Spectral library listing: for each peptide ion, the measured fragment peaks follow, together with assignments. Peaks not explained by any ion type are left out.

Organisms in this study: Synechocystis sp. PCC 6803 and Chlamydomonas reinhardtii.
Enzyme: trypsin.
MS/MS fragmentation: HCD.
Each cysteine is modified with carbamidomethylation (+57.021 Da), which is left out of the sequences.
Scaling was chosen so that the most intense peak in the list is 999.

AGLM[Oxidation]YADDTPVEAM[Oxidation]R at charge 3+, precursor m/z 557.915
129.066	181	b2
136.076	180	immonium Y
158.093	124	y1-17
175.118	648	y1
214.155	642	a3
242.150	221	b3
327.681	340	y6-64^2
329.193	176	y3-64
359.681	777	y6^2
389.185	284	b4
393.190	222	y3
410.207	138	y7^2
458.236	643	y4-64
522.233	863	y4
552.246	139	b5
621.300	523	y5
623.290	294	b6
654.354	999	y6-64
718.353	907	y6
789.335	149	b8-64
916.417	134	y8-18
Assignment confidence: confident, 99%

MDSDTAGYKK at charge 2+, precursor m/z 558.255
129.102	483	y1-18
130.086	83	y1-17
136.076	35	immonium Y
147.113	177	y1
173.092	32	int. TA
175.071	50	int. DS-28
203.066	82	int. DS
217.082	27	int. DT
219.080	435	a2
230.113	35	int. TAG
247.075	529	b2
257.197	44	y2-18
275.208	243	y2
286.103	45	int. SDT-18
292.166	58	int. YK
300.082	40	int. DSD-18
304.113	38	int. SDT
316.095	26	b3-18
318.093	28	int. DSD
334.106	62	b3
334.192	37	y6^2
345.139	35	int. DTAG
349.188	36	int. GYK
393.176	28	int. TAGY
419.141	45	int. DSDT
426.218	36	y8-18^2
435.221	92	y8^2
438.270	55	y3
449.132	25	b4
483.729	48	y9-18^2
492.735	117	y9^2
495.292	237	y4
549.247	64	precursor-18^2
566.329	225	y5
667.375	453	y6
678.239	32	b7
764.391	47	y7-18
782.402	258	y7
851.425	74	y8-18
869.434	999	y8
966.451	166	y9-18
984.460	997	y9
Assignment confidence: confident, 99%

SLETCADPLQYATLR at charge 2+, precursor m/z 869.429
173.128	293	a2
201.123	204	b2
231.098	28	int. ET
262.087	46	int. TC
330.167	41	b3
347.102	54	int. CAD
389.250	60	y3
413.201	41	b4-18
448.149	73	int. TCAD
460.288	66	y4
623.347	130	y5
751.409	112	y6
961.544	999	y8
1076.568	278	y9
1147.609	217	y10
1307.638	212	y11
1408.686	155	y12
Assignment confidence: confident, 99%